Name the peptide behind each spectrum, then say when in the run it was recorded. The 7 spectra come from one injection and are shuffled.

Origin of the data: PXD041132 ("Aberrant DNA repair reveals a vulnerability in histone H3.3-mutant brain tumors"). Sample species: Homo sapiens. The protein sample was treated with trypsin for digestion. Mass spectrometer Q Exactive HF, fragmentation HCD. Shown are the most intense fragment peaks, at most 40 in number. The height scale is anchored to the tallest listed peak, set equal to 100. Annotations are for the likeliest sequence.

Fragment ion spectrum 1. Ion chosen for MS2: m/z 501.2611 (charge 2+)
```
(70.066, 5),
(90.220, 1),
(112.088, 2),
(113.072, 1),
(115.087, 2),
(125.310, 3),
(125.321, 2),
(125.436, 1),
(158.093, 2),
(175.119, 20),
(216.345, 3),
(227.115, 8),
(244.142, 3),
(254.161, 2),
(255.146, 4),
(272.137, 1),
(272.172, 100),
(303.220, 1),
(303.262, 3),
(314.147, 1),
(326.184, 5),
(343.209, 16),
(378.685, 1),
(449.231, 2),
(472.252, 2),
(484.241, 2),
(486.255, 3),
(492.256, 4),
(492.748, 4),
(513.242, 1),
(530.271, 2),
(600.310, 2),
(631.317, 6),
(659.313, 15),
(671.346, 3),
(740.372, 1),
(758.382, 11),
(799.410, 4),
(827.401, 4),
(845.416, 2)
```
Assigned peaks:
| m/z | ion |
|---|---|
| 175.119 | y1 +R |
| 343.209 | y3 +PA |
| 472.252 | y4 +E |
| 600.310 | y5 +Q |
| 671.346 | y6 +A |
| 758.382 | y7 +S |
| 244.142 | b2 +SR |
| 530.271 | b5 +SAQ |
| 659.313 | b6 +E |
| 378.685 | b7++ +P |
| 827.401 | b8 +A |
| 158.093 | y1-NH3 |
| 326.184 | y3-NH3 |
| 740.372 | y7-H2O |
| 449.231 | y8-NH3++ |
| 227.115 | b2-NH3 |
| 314.147 | b3-NH3 |
| 513.242 | b5-NH3 |
| 631.317 | a6 |
| 799.410 | a8 |
| 492.256 | p-H2O++ |
| 492.748 | p-NH3++ |
| 70.066 | imm(P) |
| 112.088 | imm(R-NH3) |
Peptide matches:
#1 SRSAQEPAR | firm, 99%
tR = 22.9 min

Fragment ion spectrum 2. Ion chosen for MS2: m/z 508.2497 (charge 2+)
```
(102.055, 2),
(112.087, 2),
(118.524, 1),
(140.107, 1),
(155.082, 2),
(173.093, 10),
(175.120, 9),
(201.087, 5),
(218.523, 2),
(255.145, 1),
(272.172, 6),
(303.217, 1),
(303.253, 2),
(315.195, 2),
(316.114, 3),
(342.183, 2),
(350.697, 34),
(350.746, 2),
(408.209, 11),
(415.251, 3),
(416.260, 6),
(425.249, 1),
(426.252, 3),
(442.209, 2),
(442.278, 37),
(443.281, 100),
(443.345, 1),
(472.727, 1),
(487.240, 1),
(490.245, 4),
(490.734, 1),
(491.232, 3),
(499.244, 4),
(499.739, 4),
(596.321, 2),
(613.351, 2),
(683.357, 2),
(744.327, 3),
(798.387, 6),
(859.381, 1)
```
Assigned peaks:
| m/z | ion |
|---|---|
| 175.120 | y1 +R |
| 272.172 | y2 +P |
| 613.351 | y5 +GQR |
| 350.697 | y6++ +S |
| 408.209 | y7++ +D |
| 472.727 | y8++ +E |
| 201.087 | b2 +AE |
| 316.114 | b3 +D |
| 744.327 | b7 |
| 255.145 | y2-NH3 |
| 596.321 | y5-NH3 |
| 683.357 | y6-NH3 |
| 342.183 | y6-NH3++ |
| 798.387 | y7-NH3 |
| 173.093 | a2 |
| 499.244 | p-H2O++ |
| 499.739 | p-NH3++ |
| 102.055 | imm(E) |
| 112.087 | imm(R-NH3) |
Peptide matches:
#1 AEDSGQRPR | firm, 99%
tR = 22.1 min

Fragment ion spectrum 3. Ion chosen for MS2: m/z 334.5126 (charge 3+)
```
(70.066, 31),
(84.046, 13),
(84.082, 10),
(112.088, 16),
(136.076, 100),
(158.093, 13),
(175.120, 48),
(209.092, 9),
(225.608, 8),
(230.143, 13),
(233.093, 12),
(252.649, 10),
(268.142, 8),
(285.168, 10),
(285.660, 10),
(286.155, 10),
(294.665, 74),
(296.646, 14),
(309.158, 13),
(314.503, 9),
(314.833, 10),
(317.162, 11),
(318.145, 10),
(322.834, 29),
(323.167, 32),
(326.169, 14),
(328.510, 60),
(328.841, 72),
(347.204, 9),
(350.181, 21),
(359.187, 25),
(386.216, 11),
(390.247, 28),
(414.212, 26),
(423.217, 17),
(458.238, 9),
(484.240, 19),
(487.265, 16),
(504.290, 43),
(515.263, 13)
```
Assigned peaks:
| m/z | ion |
|---|---|
| 175.120 | y1 +R |
| 230.143 | y3++ +RQ |
| 294.665 | y4++ +E |
| 359.187 | y5++ +E |
| 285.168 | b2 +QR |
| 414.212 | b3 +E |
| 350.181 | b5++ +ER |
| 158.093 | y1-NH3 |
| 286.155 | y2-NH3 |
| 285.660 | y4-H2O++ |
| 268.142 | b2-NH3 |
| 386.216 | a3 |
| 328.510 | p-H2O+++ |
| 328.841 | p-NH3+++ |
| 84.046 | imm(E-H2O) |
| 112.088 | imm(R-NH3) |
Peptide matches:
#1 QREERQR | good, 95%
tR = 21.6 min

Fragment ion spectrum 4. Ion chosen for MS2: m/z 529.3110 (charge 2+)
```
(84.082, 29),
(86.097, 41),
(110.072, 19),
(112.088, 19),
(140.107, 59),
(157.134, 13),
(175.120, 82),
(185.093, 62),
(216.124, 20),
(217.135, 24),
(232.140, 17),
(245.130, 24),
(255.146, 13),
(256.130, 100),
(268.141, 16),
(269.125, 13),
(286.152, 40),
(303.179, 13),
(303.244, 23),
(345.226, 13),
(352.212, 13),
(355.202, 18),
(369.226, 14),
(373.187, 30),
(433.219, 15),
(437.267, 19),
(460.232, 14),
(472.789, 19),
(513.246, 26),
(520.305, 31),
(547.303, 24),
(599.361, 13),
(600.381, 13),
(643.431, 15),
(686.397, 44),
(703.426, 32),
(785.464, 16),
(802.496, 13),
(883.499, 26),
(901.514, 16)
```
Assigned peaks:
| m/z | ion |
|---|---|
| 175.120 | y1 +R |
| 703.426 | y6 |
| 352.212 | y6++ |
| 802.496 | y7 +V |
| 437.267 | y8++ +A |
| 472.789 | y9++ +A |
| 185.093 | b2 +(+42.01)-AA |
| 256.130 | b3 +A |
| 355.202 | b4 +V |
| 883.499 | b9 |
| 599.361 | y5-NH3 |
| 686.397 | y6-NH3 |
| 785.464 | y7-NH3 |
| 520.305 | p-H2O++ |
| 112.088 | imm(R-NH3) |
Peptide matches:
#1 (+42.01)-AAAVSSVVRR | firm, 99%
tR = 44.7 min

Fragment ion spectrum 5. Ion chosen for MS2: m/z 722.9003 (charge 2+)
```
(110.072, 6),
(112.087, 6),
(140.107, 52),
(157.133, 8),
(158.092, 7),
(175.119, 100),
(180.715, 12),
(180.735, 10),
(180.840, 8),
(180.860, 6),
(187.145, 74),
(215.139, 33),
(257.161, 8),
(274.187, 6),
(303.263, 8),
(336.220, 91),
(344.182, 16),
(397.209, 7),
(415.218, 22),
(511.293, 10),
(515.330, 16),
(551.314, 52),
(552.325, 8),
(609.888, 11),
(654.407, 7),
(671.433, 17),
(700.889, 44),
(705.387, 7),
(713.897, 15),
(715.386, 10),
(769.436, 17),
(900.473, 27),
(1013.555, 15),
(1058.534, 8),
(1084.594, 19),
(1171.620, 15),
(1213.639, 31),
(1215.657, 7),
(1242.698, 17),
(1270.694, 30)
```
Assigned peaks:
| m/z | ion |
|---|---|
| 175.119 | y1 +R |
| 274.187 | y2 +V |
| 515.330 | y5 +GAI |
| 671.433 | y6 +R |
| 336.220 | y6++ |
| 551.314 | y10++ |
| 215.139 | b2 +TI |
| 344.182 | b3 +E |
| 415.218 | b4 +A |
| 1058.534 | b10 |
| 1171.620 | b11 +I |
| 1270.694 | b12 +V |
| 158.092 | y1-NH3 |
| 257.161 | y2-NH3 |
| 654.407 | y6-NH3 |
| 769.436 | y7-NH3 |
| 900.473 | y8-NH3 |
| 1013.555 | y9-NH3 |
| 1084.594 | y10-NH3 |
| 1213.639 | y11-NH3 |
| 397.209 | b4-H2O |
| 187.145 | a2 |
| 713.897 | p-H2O++ |
| 112.087 | imm(R-NH3) |
Peptide matches:
#1 TIEALMDRGAIVR | firm, 99%
tR = 51.3 min

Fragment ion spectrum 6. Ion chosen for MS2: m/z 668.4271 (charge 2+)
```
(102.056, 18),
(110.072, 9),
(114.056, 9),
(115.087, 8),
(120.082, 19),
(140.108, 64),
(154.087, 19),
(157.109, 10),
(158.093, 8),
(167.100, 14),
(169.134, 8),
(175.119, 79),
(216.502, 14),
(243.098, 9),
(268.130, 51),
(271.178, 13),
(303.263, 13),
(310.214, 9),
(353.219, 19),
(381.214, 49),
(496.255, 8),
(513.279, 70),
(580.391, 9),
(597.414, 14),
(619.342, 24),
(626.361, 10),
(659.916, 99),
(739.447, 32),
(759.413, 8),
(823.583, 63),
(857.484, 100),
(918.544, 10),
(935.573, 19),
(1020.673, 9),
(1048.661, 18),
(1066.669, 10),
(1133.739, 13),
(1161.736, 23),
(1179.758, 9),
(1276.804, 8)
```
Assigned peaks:
| m/z | ion |
|---|---|
| 175.119 | y1 +R |
| 597.414 | y5 |
| 823.583 | y7 +LI |
| 1066.669 | y9 +QD |
| 1179.758 | y10 +I |
| 513.279 | b4 |
| 626.361 | b5 +L |
| 739.447 | b6 +I |
| 935.573 | b8 +PV |
| 1048.661 | b9 +L |
| 1161.736 | b10 +L |
| 157.109 | y1-H2O |
| 158.093 | y1-NH3 |
| 271.178 | y2-NH3 |
| 580.391 | y5-NH3 |
| 496.255 | b4-NH3 |
| 918.544 | b8-NH3 |
| 659.916 | p-NH3++ |
| 310.214 | internal IPV |
Peptide matches:
#1 RIQDLIPVLLR | firm, 99%
tR = 62.6 min

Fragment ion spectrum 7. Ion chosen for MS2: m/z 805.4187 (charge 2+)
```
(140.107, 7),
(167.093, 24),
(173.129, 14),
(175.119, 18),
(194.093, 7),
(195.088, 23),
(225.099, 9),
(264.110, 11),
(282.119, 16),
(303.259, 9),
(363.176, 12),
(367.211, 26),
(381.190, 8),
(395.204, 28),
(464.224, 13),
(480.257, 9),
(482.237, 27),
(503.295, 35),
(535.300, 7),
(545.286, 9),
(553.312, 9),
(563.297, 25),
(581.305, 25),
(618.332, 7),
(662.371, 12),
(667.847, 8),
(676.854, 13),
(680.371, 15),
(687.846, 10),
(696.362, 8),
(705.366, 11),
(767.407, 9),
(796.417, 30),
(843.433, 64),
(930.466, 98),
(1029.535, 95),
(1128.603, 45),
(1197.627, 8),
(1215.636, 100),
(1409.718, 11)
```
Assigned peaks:
| m/z | ion |
|---|---|
| 175.119 | y1 +R |
| 503.295 | y4 +TVQ |
| 843.433 | y7 +PQD |
| 930.466 | y8 +S |
| 1029.535 | y9 +V |
| 1128.603 | y10 +V |
| 1215.636 | y11 +S |
| 676.854 | y12++ +H |
| 1409.718 | y13 +G |
| 705.366 | y13++ |
| 395.204 | b4 |
| 482.237 | b5 +S |
| 581.305 | b6 +V |
| 680.371 | b7 +V |
| 767.407 | b8 +S |
| 1197.627 | y11-H2O |
| 667.847 | y12-H2O++ |
| 696.362 | y13-H2O++ |
| 464.224 | b5-H2O |
| 563.297 | b6-H2O |
| 173.129 | a2 |
| 367.211 | a4 |
| 553.312 | a6 |
| 796.417 | p-H2O++ |
| 167.093 | internal GH-CO |
| 195.088 | internal GH |
| 225.099 | internal HS |
| 264.110 | internal GHS-H2O |
| 282.119 | internal GHS |
| 381.190 | internal VGHS |
Peptide matches:
#1 TVGHSVVSPQDTVQR | firm, 99%
tR = 35.7 min